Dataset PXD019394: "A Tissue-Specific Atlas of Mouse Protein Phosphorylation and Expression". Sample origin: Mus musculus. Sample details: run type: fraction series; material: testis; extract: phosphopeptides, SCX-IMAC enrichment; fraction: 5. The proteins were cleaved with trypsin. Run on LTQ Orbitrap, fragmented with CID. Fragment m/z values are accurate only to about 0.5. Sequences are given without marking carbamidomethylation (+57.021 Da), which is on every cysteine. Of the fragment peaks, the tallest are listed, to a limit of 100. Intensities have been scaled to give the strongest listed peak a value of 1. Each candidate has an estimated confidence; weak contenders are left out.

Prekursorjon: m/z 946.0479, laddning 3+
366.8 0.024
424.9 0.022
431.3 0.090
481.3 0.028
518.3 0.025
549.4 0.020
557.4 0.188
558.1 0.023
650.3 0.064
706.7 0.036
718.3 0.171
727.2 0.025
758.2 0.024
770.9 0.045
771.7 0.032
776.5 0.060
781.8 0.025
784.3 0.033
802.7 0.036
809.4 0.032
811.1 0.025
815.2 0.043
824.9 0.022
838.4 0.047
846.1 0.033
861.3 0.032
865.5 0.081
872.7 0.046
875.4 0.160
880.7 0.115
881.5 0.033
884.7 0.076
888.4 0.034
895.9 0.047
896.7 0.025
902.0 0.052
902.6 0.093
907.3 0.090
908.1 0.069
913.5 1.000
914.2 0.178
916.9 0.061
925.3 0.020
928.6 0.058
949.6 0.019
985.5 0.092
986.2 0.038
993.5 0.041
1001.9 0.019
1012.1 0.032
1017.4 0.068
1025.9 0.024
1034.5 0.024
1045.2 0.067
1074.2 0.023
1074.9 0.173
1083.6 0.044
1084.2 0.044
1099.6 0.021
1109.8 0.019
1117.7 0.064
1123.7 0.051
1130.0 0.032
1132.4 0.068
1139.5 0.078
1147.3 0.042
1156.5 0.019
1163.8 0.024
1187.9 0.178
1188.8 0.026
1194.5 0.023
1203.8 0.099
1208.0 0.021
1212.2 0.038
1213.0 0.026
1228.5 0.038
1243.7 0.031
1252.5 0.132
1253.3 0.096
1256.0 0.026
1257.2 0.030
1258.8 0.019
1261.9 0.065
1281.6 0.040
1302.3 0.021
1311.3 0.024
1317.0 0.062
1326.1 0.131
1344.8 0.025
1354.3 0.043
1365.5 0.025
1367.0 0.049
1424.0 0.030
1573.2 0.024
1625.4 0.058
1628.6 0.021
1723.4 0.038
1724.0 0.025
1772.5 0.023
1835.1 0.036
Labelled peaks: 718.3 [y6] | 928.6 [y8] | 985.5 [y9] | 557.4 [y10++] | 872.7 [y15++] | 1074.9 [y18++] | 1326.1 [y22++] | 907.3 [y16-H3PO4++] | 1025.9 [y18-H3PO4++] | 1083.6 [y19-H3PO4++] | 1187.9 [y20-H2O++] | 1252.5 [y21-H2O++] | 875.4 [y23-H3PO4+++] | 913.5 [p-H3PO4+++]
Peptide call: NAEEEDS[+79.9663]AS[+79.9663]DSELWKGPLPETDEK [0.80]; or NAEEEDSAS[+79.9663]DS[+79.9663]ELWKGPLPETDEK [0.10]
The peaks do not settle the modification site.
Precursor neutral mass: 2835.122 Da